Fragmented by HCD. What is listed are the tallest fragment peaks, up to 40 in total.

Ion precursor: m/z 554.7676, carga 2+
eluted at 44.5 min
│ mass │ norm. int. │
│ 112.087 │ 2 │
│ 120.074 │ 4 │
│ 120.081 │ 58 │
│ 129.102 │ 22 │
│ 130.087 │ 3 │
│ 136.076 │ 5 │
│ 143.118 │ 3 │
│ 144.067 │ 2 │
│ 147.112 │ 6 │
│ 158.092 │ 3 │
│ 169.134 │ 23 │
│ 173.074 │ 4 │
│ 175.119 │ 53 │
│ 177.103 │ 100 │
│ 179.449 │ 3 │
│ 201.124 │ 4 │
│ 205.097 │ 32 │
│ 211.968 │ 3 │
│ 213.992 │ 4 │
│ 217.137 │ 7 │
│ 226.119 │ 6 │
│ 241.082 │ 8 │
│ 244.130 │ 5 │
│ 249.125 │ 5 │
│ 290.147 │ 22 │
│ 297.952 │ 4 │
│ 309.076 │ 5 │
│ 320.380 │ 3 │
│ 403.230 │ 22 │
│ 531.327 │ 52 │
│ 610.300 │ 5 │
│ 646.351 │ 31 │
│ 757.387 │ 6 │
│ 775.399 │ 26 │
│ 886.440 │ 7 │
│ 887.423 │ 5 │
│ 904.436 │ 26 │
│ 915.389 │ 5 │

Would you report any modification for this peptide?
Yes - deamidation on N5.

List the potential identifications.
#1 GFEEN[+0.9840]KIDR | 0.99

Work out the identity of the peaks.
imm. R-NH3 = 112.087; imm. F = 120.081; y1-NH3 = 158.092; y1 = 175.119; a2 = 177.103; b2 = 205.097; int(N[+0.9840]K) = 244.130; y2 = 290.147; y3 = 403.230; y4 = 531.327; y5 = 646.351; y6-H2O = 757.387; y6 = 775.399; y7-H2O = 886.440; y7-NH3 = 887.423; y7 = 904.436

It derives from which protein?
Meiotic nuclear division protein 1 homolog (MND1, Q9BWT6), residues 185 to 193.

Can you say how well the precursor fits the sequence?
A theoretical m/z of 554.7671 puts the error at +0.9 ppm.

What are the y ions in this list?
y1, y2, y3, y4, y5, y6 and y7.

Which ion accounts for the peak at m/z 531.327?
The peak at m/z 531.327 is y4: the last 4 residues (KIDR), charge 1+.